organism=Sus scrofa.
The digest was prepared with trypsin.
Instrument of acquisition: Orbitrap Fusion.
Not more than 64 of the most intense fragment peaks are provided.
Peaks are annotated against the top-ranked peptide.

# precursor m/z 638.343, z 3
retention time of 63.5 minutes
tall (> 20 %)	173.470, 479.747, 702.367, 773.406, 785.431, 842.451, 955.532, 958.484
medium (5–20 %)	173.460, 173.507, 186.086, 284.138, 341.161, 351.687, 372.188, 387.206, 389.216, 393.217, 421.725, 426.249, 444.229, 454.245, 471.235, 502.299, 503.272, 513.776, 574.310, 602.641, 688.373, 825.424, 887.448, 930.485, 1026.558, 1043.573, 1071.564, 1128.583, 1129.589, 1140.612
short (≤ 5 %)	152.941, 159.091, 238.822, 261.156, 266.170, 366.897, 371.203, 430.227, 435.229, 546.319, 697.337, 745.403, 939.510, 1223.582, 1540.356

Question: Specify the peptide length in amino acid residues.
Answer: Residue count: 17.

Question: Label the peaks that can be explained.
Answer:
261.156 y2
389.216 y3
502.299 y4
688.373 y5
785.431 y6
393.217 y6^2+
842.451 y7
421.725 y7^2+
955.532 y8
1026.558 y9
1140.612 y10
503.272 b4
574.310 b5
702.367 b6
351.687 b6^2+
773.406 b7
387.206 b7^2+
887.448 b8
444.229 b8^2+
958.484 b9
479.747 b9^2+
1071.564 b10
1128.583 b11
371.203 y3-H2O
372.188 y3-NH3
825.424 y7-NH3
471.235 b9-NH3^2+
930.485 a9
1043.573 a10
186.086 AN internal
284.138 PW internal
341.161 GPW internal
454.245 IGPW internal
159.091 W immonium
1129.589 b11 iso1

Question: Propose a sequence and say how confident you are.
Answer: RQFAAQANAIGPWIQNK 0.99